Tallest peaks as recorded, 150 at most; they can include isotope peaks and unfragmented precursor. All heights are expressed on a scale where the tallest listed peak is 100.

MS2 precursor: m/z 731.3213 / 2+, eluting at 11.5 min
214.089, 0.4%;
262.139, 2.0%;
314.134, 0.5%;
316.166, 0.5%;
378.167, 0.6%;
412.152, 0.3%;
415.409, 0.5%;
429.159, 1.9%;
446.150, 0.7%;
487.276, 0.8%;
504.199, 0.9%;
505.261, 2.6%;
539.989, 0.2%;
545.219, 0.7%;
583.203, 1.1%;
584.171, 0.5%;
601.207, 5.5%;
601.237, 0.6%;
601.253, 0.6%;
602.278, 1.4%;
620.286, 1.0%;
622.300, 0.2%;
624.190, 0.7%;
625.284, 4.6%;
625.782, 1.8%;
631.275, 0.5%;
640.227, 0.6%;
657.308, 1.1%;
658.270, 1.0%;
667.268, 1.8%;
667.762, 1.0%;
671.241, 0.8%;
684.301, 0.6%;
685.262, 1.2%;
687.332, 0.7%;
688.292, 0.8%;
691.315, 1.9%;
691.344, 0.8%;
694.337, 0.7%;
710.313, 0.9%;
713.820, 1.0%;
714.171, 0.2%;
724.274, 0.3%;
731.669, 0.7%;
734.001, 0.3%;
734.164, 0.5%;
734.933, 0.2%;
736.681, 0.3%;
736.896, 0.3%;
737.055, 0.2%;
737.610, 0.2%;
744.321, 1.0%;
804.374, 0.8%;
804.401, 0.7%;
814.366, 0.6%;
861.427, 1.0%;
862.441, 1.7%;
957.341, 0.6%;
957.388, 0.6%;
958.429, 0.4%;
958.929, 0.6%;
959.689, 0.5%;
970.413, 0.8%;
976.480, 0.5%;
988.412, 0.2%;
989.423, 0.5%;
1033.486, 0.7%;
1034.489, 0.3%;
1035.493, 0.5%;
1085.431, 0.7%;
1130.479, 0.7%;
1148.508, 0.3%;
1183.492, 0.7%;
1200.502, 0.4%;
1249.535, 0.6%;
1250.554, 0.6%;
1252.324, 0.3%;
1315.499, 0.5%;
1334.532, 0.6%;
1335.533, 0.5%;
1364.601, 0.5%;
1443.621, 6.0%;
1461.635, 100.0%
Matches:
#1 PDTDGDGIADKDDK (confidence 90%)
Calculated mass: 1460.6267 Da; Intensity explained: 76%; Bonds covered: 10 of 13; Neutral mass: 1460.628 Da; Termini: one end was not made by the enzyme; Stretches of unproven order: P1-D2, G5-D6, K11-D12
Assignments: 262.139 (y2) | 505.261 (y4) | 620.286 (y5) | 691.315 (y6) | 804.401 (y7) | 861.427 (y8) | 1033.486 (y10) | 1148.508 (y11) | 1249.535 (y12) | 625.284 (y12++) | 314.134 (b3) | 429.159 (b4) | 601.207 (b6) | 957.388 (b10) | 1200.502 (b12) | 658.270 (b13++) | 602.278 (y5-H2O) | 958.429 (y9-H2O) | 1130.479 (y11-H2O) | 583.203 (b6-H2O) | 640.227 (b7-H2O) | 1461.635 (precursor) | 625.782 (y12++ isotope) | 1034.489 (y10 isotope)

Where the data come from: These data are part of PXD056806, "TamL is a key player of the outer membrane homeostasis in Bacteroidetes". The specimen is from Flavobacterium johnsoniae. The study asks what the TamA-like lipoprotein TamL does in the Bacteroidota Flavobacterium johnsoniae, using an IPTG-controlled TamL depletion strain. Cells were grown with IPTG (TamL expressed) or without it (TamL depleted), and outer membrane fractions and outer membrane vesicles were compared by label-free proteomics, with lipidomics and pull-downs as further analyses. Recorded for this sample: medium: CYE medium. Proteolysis was carried out with trypsin. Instrument of acquisition: timsTOF Pro.